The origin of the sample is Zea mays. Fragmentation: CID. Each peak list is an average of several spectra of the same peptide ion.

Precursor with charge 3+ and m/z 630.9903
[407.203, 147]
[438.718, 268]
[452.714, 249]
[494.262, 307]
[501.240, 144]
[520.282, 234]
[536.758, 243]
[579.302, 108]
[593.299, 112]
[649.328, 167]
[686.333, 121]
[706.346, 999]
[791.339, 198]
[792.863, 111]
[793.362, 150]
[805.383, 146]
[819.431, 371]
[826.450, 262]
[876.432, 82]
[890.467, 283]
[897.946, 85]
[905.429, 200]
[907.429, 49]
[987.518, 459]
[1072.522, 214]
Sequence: PAIPHDC(cam)LPALGEIMTR
Confidence: 99%
Alternatives: none close
Elemental formula: C82H135N23O24S2
Share of listed intensity explained: 77%
Stretches of unproven order: P1-I3, P4-C7, M15-R17
Interpreted peaks: 407.203 (y3), 520.282 (y4), 649.328 (y5), 706.346 (y6), 819.431 (y7), 890.467 (y8), 987.518 (y9), 494.262 (y9^2), 805.383 (y14^2), 791.339 (b7), 452.714 (b8^2), 501.240 (b9^2), 1072.522 (b10), 536.758 (b10^2), 593.299 (b11^2), 686.333 (b13^2)